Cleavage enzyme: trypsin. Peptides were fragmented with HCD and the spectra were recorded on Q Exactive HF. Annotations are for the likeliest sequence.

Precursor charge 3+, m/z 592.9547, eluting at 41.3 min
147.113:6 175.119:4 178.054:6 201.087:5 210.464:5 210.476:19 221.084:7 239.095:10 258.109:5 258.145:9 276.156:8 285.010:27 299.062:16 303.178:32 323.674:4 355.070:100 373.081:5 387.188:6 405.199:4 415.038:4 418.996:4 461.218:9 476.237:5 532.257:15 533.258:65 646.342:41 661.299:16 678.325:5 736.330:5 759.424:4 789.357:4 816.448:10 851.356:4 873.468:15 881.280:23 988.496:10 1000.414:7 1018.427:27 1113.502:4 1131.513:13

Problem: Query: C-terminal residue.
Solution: Lysine [K].

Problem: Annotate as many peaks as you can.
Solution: y1 +K 147.113, y2 +E 276.156, y3 +E 405.199, y4 +A 476.237, y5 +G 533.258, y6 +I 646.342, y6^2+ 323.674, y7 +L 759.424, y8 +G 816.448, y9 +G 873.468, y10 +D 988.496, b5 461.218, b6 +A 532.257, b7 +E 661.299, b8 +Q 789.357, b11 +DGG 1018.427, b12 +L 1131.513, y2-H2O 258.145, y3-H2O 387.188, b11-H2O 1000.414, b12-H2O 1113.502, int. AE 201.087, int. EQ 258.109

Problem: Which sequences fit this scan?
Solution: KGSGMAEQDGGLIGAEEK (almost certain, 99%)